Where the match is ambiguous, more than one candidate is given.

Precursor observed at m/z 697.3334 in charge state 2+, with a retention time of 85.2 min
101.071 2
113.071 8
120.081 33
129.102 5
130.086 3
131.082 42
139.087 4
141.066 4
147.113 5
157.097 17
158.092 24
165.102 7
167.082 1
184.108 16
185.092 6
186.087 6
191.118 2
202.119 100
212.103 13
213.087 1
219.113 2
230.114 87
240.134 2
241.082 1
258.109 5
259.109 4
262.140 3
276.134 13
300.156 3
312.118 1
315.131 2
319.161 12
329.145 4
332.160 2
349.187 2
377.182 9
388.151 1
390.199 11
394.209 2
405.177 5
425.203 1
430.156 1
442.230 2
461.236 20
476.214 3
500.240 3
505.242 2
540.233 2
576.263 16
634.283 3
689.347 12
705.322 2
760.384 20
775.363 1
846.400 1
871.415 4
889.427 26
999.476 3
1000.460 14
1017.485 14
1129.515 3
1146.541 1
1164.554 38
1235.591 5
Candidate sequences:
1) [+57.0215]-TAFQEALDAAGDK (prob. 80%)
Neutral mass: 1392.652 Da
Fragment matches: y1+ 147.113, y2+ 262.140, y3+ 319.161, y4+ 390.199, y5+ 461.236, y6+ 576.263, y7+ 689.347, y8+ 760.384, y9+ 889.427, y10+ 1017.485, y11+ 1164.554, y12+ 1235.591, b2+ 230.114, b3+ 377.182, b4+ 505.242, b5+ 634.283, b6+ 705.322, y1-H2O+ 129.102, y1-NH3+ 130.086, y9-H2O+ 871.415, y10-H2O+ 999.476, y10-NH3+ 1000.460, y10-H2O++ 500.240, y11-H2O+ 1146.541, b2-H2O+ 212.103, a1+ 131.082, a2+ 202.119, a3+ 349.187, internal AF-CO 191.118, internal AF 219.113, internal QE 258.109, internal FQ 276.134, internal ALD 300.156, internal DAAG 315.131, internal QEA 329.145, internal FQE 405.177, internal QEAL 442.230, internal AFQE 476.214, Q immonium 101.071, F immonium 120.081

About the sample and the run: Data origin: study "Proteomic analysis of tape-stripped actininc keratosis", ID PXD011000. Sampled organism(s): Homo sapiens. Experimental condition: material: skin stratum corneum (tape strip); clinical group: actinic keratosis lesion. The peptides come from proteins digested with trypsin. The mass spectrometer used was Q Exactive, with HCD as the fragmentation method.